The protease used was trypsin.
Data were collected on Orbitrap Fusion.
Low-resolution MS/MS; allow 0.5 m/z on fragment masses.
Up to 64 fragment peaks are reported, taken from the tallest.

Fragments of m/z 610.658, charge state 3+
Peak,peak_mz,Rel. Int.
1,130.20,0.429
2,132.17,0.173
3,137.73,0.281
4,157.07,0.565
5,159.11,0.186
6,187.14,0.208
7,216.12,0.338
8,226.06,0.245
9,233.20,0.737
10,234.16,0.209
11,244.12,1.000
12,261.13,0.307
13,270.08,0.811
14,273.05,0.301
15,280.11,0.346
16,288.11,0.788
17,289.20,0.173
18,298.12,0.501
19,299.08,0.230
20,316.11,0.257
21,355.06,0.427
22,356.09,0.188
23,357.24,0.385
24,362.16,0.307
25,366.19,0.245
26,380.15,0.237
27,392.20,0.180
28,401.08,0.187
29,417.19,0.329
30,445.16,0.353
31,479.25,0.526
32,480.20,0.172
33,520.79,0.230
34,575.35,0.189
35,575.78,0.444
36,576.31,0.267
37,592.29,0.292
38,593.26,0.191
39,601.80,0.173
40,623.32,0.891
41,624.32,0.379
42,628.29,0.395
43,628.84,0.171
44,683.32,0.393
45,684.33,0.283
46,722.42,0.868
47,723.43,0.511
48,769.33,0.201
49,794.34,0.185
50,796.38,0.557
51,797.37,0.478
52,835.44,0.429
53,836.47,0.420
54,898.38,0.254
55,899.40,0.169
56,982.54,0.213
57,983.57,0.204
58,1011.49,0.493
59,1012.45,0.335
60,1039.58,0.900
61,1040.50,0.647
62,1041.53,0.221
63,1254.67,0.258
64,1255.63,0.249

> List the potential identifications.
EWFLSQGFIVHELPK (99%)

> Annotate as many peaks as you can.
244.12,y2+
357.24,y3+
623.32,y5+
722.42,y6+
835.44,y7+
982.54,y8+
1039.58,y9+
520.79,y9++
1254.67,y11+
628.29,y11++
316.11,b2+
576.31,b4+
794.34,b13++
226.06,y2-H2O+
575.35,y10-H2O++
298.12,b2-H2O+
445.16,b3-H2O+
288.11,a2+
159.11,immonium W
624.32,y5+ iso1
723.43,y6+ iso1
1040.50,y9+ iso1
1255.63,y11+ iso1

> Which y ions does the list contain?
y2, y3, y5, y6, y7, y8, y9 and y11.

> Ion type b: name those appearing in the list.
b2, b4 and b13.

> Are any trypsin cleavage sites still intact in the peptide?
There are none.